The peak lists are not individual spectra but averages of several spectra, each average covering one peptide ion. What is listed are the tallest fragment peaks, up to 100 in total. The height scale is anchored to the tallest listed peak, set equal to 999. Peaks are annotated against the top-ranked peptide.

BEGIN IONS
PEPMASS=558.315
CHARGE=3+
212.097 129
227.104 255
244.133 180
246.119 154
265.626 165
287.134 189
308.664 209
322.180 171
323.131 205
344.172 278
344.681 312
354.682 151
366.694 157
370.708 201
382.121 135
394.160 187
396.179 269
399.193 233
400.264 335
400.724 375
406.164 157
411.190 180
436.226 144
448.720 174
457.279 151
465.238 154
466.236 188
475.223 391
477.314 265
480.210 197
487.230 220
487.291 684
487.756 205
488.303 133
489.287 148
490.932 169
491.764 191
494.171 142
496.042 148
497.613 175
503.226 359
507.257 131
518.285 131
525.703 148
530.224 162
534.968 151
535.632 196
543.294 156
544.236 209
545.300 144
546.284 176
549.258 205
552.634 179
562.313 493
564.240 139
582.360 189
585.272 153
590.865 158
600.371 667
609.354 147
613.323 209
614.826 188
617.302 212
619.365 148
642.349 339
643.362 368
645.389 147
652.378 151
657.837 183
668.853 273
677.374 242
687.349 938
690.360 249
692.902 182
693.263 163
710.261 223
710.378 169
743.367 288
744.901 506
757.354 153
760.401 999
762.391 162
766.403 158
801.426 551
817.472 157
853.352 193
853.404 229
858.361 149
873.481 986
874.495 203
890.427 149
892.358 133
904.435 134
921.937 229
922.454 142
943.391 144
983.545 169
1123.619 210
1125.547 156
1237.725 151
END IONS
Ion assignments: 400.264 y(3) +KPR | 487.291 y(4) +S | 600.371 y(5) +L | 760.401 y(6) +C[+57.0215] | 873.481 y(7) +L | 1123.619 y(9) +HL | 562.313 y(9)++ | 744.901 y(12)++ +HDL | 801.426 y(13)++ +L | 322.180 b(3) +ALH | 687.349 b(6) +DLH | 344.172 b(6)++ | 400.724 b(7)++ +L | 582.360 y(5)-H2O | 743.367 y(6)-NH3 | 552.634 parent-NH3+++ | 477.314 int LHLL | 503.226 int HDLH | 874.495 y(7) isotope
Candidate peptides:
* ALHDLHLLC[+57.0215]LSKPR | 99%
Formula: C74H125N23O19S
Theoretical neutral mass: 1671.9243 Da
Bond coverage: 10 of 13

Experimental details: The sample was taken from Zea mays. Fragmentation used: CID.